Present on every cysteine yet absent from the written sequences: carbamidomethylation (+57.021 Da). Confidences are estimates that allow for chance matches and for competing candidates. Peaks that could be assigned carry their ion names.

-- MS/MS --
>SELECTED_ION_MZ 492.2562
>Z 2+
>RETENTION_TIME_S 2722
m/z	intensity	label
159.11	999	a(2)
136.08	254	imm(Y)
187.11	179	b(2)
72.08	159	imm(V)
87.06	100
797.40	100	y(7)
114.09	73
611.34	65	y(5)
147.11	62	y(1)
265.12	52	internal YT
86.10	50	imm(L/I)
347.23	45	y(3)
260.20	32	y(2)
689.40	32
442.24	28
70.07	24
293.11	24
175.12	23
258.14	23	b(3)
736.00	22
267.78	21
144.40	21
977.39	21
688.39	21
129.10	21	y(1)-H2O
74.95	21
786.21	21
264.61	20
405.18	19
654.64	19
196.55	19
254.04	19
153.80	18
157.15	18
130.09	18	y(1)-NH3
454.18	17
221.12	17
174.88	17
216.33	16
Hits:
* SVADYTSLK, 99%
Mods: none
Elemental formula: C43H70N10O16
Theoretical neutral mass: 982.4971 Da
Matched intensity: 76%
Bond coverage: 6 of 8
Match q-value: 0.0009
Protein: Dehydrogenase/reductase (SDR family) member 1 (DHRS1, A0A671XF69)
Position in protein: 268-276
Residues whose order the peaks leave open: S1-V2, Y5-T6

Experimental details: Taxon: Sparus aurata. Label-free shotgun proteomics of gilthead seabream liver to characterise the hepatic stress response. Three separate trials (overcrowding, repeated net handling with air exposure, and hypoxia) each compared a control group with a challenged group in triplicate tanks, with two fish sampled per tank. Proteins were proteolysed with trypsin. Spectra from Q Exactive.